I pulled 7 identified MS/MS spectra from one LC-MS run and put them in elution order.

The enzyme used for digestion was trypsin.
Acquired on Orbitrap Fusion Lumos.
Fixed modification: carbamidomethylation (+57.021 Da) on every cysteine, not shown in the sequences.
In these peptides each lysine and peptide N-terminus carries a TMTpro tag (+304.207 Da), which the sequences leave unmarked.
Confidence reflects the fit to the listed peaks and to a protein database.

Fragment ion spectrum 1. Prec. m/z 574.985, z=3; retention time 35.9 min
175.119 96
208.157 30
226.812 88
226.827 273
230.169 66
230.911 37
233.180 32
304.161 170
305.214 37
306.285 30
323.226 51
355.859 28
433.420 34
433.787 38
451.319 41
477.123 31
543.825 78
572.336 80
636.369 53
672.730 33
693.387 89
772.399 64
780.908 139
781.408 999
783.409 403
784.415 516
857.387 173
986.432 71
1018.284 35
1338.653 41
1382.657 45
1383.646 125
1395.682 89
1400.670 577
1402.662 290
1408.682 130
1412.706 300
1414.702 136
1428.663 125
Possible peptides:
1) KEGYGQNYR | good
Bond coverage: 7 of 8
Ions assigned: 857.387 is y7 | 175.119 is y1 | 693.387 is b7++ | 572.336 is b5++ | 543.825 is b4++ | 986.432 is y8 | 636.369 is b6++ | 433.787 is b2++ | 305.214 is tag ion

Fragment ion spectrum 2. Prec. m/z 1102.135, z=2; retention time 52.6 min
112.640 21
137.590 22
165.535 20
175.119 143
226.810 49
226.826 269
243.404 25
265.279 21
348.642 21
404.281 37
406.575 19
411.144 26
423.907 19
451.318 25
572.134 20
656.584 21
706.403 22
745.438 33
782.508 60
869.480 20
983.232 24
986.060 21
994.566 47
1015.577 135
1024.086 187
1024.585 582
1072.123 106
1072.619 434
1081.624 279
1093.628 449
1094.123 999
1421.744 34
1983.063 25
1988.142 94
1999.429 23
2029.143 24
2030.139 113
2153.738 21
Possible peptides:
1) VGGSTYQVPVEVRPVRR | good
Bond coverage: 4 of 16
Ions assigned: 175.119 is y1 | 782.508 is y6 | 404.281 is b1 | 1421.744 is b11 | 2029.143 is b16 | 706.403 is b5

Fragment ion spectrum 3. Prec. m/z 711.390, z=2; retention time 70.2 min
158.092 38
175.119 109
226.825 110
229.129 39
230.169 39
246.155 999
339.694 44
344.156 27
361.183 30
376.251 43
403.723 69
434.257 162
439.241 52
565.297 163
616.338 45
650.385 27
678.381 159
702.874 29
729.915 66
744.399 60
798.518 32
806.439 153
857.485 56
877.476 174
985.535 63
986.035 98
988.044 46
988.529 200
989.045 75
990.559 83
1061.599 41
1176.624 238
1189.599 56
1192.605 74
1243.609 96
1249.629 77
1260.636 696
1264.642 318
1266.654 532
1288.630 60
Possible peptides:
1) EMIQALADAR | firm
Bond coverage: 9 of 9
Ions assigned: 246.155 is y2 | 1176.624 is b8 | 988.529 is y9 | 877.476 is b5 | 565.297 is b2 | 434.257 is b1 | 678.381 is b3 | 806.439 is b4 | 175.119 is y1 | 990.559 is b6 | 744.399 is y7 | 857.485 is y8 | 616.338 is y6 | 1061.599 is b7 | 229.129 is y2-NH3 | 158.092 is y1-NH3 | 361.183 is y3 | 702.874 is p-NH3++ | 650.385 is a3 | 344.156 is y3-NH3

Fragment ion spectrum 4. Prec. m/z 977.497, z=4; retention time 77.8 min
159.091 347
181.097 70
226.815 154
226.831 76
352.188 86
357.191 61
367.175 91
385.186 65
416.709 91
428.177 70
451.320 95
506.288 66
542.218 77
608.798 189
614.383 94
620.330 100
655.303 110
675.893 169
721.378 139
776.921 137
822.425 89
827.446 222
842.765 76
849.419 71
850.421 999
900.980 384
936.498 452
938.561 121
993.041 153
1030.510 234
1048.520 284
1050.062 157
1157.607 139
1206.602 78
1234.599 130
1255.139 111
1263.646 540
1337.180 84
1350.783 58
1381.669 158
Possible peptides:
1) SNNTEPTWFPDSQNLAFTSDQAGRPQVYK | firm
Bond coverage: 18 of 28
Ions assigned: 850.421 is b5 | 1263.646 is y20++ | 936.498 is y14++ | 900.980 is y13++ | 159.091 is imm. W | 1048.520 is b7 | 1030.510 is b7-H2O | 827.446 is y12++ | 675.893 is y9++ | 1381.669 is b9 | 1050.062 is y16++ | 993.041 is y15++ | 1157.607 is y18++ | 721.378 is b4 | 776.921 is y11++ | 1234.599 is b8 | 938.561 is y5 | 1255.139 is y20-NH3++ | 655.303 is int(PDSQNL) | 620.330 is b3 | 451.320 is y1 | 614.383 is y2 | 367.175 is int(PTW-H2O) | 822.425 is a5 | 1337.180 is y21++ | 1206.602 is y19-NH3++ | 542.218 is int(PDSQN) | 842.765 is y20+++ | 428.177 is int(PDSQ) | 506.288 is b2 | 385.186 is int(PTW) | 1350.783 is y9

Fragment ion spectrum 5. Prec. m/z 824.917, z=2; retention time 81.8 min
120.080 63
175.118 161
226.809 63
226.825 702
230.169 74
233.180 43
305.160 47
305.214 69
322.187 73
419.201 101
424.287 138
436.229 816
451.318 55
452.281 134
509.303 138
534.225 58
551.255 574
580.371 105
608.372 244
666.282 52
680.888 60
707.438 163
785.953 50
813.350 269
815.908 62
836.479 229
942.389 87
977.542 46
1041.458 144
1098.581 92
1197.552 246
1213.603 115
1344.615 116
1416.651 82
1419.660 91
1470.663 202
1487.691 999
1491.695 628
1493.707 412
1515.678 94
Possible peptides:
1) FGVVEFDDNFR | firm
Bond coverage: 10 of 10
Ions assigned: 436.229 is y3 | 551.255 is y4 | 813.350 is y6 | 1197.552 is y10 | 608.372 is b3 | 836.479 is b5 | 707.438 is b4 | 175.118 is y1 | 1041.458 is y8 | 509.303 is b2 | 424.287 is a1 | 452.281 is b1 | 1213.603 is b8 | 580.371 is a3 | 419.201 is y3-NH3 | 1098.581 is b7 | 942.389 is y7 | 322.187 is y2 | 305.214 is tag ion | 120.080 is imm. F | 815.908 is p-H2O++ | 534.225 is y4-NH3 | 666.282 is y5 | 305.160 is y2-NH3

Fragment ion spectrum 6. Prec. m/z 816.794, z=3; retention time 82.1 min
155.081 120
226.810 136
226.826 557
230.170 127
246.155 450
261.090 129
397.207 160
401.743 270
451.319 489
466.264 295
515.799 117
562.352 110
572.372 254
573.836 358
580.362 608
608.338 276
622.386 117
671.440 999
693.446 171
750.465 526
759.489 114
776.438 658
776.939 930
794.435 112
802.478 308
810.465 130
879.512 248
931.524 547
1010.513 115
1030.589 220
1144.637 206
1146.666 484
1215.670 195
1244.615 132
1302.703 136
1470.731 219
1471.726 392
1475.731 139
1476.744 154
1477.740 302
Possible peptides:
1) GPLVMEVNASPGLEGIEK | firm
Bond coverage: 13 of 17
Ions assigned: 671.440 is b4 | 580.362 is y2 | 931.524 is b6 | 750.465 is y4 | 451.319 is y1 | 1146.666 is y8 | 573.836 is y8++ | 802.478 is b5 | 572.372 is b3 | 879.512 is y5 | 1030.589 is b7 | 1144.637 is b8 | 1215.670 is b9 | 693.446 is y3 | 397.207 is int(PGLE) | 1302.703 is b10 | 261.090 is int(ME) | 155.081 is int(PG) | 562.352 is y2-H2O

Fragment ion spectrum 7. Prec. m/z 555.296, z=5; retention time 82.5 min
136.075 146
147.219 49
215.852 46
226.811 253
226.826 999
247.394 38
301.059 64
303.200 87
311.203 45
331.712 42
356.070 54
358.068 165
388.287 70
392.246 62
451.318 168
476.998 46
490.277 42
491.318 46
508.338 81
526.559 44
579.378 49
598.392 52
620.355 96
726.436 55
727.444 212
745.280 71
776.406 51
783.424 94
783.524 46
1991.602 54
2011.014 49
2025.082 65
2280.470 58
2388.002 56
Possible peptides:
1) SVEYMAAQGVEHLYEVGPGK | good
Bond coverage: 8 of 19
Ions assigned: 451.318 is y1 | 136.075 is imm. Y | 620.355 is b3 | 783.424 is b4 | 303.200 is y3++ | 508.338 is y2 | 392.246 is b1 | 491.318 is b2 | 331.712 is y4++